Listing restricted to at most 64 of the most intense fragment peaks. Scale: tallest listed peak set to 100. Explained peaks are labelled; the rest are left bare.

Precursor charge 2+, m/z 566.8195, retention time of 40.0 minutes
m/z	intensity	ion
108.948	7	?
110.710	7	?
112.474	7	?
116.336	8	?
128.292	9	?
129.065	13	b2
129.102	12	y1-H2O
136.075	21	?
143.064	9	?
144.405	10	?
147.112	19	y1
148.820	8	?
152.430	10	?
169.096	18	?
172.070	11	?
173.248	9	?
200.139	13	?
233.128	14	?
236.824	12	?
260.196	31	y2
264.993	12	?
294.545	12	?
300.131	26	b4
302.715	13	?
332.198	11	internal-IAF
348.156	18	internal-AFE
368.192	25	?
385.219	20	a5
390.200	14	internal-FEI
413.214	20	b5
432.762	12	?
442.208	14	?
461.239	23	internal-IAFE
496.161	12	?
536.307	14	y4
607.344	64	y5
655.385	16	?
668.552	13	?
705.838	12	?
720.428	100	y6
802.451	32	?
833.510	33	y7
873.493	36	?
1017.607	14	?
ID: AGGNIIAFEIK (very high, 99%)
Modifications: none
Formula: C52H85N13O15
Matched intensity: 51%
Backbone bonds with an ion: 7 of 10
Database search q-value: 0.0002
Observed mass: 1131.624 Da

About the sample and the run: The specimen is from Flavobacterium johnsoniae UW101. Recorded for this sample: strain: UW101; extract: SDS-PAGE gel bands, trypsin digest. Digestion: trypsin. The experiment used Orbitrap Fusion Lumos as its mass spectrometer.